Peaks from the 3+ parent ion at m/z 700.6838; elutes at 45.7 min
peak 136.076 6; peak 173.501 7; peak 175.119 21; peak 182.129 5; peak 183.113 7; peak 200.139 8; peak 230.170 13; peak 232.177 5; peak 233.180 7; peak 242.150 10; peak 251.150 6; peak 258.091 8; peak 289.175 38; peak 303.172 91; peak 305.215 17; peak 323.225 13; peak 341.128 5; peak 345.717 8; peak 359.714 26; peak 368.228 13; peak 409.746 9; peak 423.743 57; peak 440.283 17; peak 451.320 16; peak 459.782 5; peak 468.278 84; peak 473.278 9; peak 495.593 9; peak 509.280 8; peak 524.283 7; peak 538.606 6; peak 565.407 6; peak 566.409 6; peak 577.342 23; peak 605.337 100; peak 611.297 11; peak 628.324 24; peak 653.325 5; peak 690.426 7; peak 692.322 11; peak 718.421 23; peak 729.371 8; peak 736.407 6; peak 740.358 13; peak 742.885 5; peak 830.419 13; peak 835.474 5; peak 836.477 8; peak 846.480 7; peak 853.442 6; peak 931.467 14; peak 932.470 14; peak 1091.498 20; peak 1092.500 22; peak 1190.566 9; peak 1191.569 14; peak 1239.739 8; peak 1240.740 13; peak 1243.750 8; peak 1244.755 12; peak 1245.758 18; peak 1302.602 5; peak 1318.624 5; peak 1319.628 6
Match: [+304.2071]-YHIQVC[+57.0215]TTTPC[+57.0215]M[+15.9949]LR (prob. 99%)
Mods: a TMTpro tag on the N-terminus, carbamidomethylation on C6, carbamidomethylation on C11 and oxidation on M12
Formula: C83[13C]7H147N23[15N]2O26S3
Share of listed intensity explained: 66%
Bond coverage: 7 of 13
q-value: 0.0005
Protein match: NADH dehydrogenase [ubiquinone] flavoprotein 2, mitochondrial (Ndufv2, P19234)
Residues: 129-142
Species: Rattus norvegicus
Observed mass: 2099.030 Da
What each peak is:
peak 136.076 6 = Imm-Y; peak 173.501 7 = ?; peak 175.119 21 = y1+; peak 182.129 5 = ?; peak 183.113 7 = ?; peak 200.139 8 = ?; peak 230.170 13 = ?; peak 232.177 5 = ?; peak 233.180 7 = ?; peak 242.150 10 = int IQ; peak 251.150 6 = int HI; peak 258.091 8 = int PC[+57.0215]; peak 289.175 38 = ?; peak 303.172 91 = b2++; peak 305.215 17 = cleaved tag; peak 323.225 13 = ?; peak 341.128 5 = ?; peak 345.717 8 = ?; peak 359.714 26 = b3++; peak 368.228 13 = ?; peak 409.746 9 = ?; peak 423.743 57 = b4++; peak 440.283 17 = a1+; peak 451.320 16 = ?; peak 459.782 5 = ?; peak 468.278 84 = b1+; peak 473.278 9 = b5++; peak 495.593 9 = ?; peak 509.280 8 = ?; peak 524.283 7 = ?; peak 538.606 6 = ?; peak 565.407 6 = ?; peak 566.409 6 = ?; peak 577.342 23 = a2+; peak 605.337 100 = b2+; peak 611.297 11 = ?; peak 628.324 24 = y5-CH4SO+; peak 653.325 5 = ?; peak 690.426 7 = a3+; peak 692.322 11 = y5+; peak 718.421 23 = b3+; peak 729.371 8 = y6-CH4SO+; peak 736.407 6 = ?; peak 740.358 13 = ?; peak 742.885 5 = ?; peak 830.419 13 = y7-CH4SO+; peak 835.474 5 = ?; peak 836.477 8 = ?; peak 846.480 7 = b4+; peak 853.442 6 = ?; peak 931.467 14 = y8-CH4SO+; peak 932.470 14 = y8-CH4SO+ 13C; peak 1091.498 20 = y9-CH4SO+; peak 1092.500 22 = y9-CH4SO+ 13C; peak 1190.566 9 = y10-CH4SO+; peak 1191.569 14 = ?; peak 1239.739 8 = ?; peak 1240.740 13 = ?; peak 1243.750 8 = ?; peak 1244.755 12 = ?; peak 1245.758 18 = ?; peak 1302.602 5 = ?; peak 1318.624 5 = y11-CH4SO+; peak 1319.628 6 = y11-CH4SO+ 13C

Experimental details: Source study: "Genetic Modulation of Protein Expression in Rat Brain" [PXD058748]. The sample under study is from Rattus norvegicus. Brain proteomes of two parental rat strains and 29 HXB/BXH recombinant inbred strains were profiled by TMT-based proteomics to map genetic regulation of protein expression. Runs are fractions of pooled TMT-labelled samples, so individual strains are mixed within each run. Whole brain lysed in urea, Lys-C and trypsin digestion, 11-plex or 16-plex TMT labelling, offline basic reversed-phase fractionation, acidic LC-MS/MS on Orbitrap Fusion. The sample: material: whole brain. Proteins were subjected to digestion with trypsin. Instrument: Orbitrap Fusion; fragmentation: HCD.